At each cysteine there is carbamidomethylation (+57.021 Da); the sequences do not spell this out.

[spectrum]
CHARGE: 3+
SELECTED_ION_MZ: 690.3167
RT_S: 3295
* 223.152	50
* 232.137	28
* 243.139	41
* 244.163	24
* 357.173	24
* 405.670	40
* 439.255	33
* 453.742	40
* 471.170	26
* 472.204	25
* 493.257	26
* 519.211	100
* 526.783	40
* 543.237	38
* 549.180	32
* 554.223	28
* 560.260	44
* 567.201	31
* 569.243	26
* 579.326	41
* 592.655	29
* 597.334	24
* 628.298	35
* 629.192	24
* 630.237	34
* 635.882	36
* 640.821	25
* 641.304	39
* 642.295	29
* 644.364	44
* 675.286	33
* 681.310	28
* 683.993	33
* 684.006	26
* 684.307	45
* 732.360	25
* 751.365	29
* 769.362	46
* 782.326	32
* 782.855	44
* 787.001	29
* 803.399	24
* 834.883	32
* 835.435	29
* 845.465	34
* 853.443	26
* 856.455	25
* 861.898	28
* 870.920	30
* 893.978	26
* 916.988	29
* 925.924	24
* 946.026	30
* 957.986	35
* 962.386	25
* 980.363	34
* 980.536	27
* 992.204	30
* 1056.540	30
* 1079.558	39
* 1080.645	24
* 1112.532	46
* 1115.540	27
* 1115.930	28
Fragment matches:
mz,ion
232.137,y2
519.211,y5
405.670,y7(2+)
769.362,b7
1112.532,b10
861.898,b15(2+)
630.237,y6-17
684.307,prec-18(3+)
Sequences that fit:
1. CSLSHAITLEFYQDGN(+0.98)GR | 0.30
2. other | 0.70
Precursor neutral mass: 2067.928 Da

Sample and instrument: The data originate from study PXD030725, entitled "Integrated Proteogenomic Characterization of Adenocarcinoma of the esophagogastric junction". Organism: Homo sapiens. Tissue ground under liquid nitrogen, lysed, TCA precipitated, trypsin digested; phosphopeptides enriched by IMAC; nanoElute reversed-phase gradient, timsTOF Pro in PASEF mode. Recorded for this sample: material: esophagogastric junction tissue. Enzymatic digestion was performed using trypsin.